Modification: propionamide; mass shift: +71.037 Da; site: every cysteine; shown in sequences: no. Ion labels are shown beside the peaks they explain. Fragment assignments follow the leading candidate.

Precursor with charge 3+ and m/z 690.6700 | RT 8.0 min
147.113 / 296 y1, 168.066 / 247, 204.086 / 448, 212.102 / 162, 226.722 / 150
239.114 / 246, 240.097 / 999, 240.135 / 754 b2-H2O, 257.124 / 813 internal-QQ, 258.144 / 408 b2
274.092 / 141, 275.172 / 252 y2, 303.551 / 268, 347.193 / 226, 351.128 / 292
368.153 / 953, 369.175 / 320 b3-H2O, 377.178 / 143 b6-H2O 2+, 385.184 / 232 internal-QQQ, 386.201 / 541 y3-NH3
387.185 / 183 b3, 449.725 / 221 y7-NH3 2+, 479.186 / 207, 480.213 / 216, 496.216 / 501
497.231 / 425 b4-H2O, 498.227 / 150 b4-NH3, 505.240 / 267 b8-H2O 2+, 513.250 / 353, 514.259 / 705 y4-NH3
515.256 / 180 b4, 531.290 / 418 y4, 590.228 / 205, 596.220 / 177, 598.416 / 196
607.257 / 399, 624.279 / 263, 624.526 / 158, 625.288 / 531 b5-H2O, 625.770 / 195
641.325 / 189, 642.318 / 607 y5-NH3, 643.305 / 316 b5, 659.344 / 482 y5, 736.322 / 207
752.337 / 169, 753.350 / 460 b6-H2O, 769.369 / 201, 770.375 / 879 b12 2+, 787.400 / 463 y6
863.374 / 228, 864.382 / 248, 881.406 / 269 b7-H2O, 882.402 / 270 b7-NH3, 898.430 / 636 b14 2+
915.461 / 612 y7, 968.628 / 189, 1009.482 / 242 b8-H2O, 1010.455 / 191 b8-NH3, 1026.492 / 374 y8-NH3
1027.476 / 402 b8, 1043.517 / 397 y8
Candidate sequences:
1. EKEQQQQQQQQQQQQK (99%)
Formula: C82H136N30O33
Calculated mass: 2068.9886 Da
Mass error: -0.2 ppm
Intensity explained: 61%
Backbone bonds with an ion: 11 of 15
Protein match: ATP-binding cassette sub-family F member 1 (ABCF1, E1BGH0)
Location: 55-70

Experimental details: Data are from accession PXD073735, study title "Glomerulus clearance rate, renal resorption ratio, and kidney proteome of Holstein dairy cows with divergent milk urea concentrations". Species sampled: Bos taurus. Sample details: strain: German Holstein; material: kidney cortex and medulla; medium: total mixed ration, 15% crude protein. Enzymatic digestion was performed using trypsin. The measurements were made on Q Exactive HF.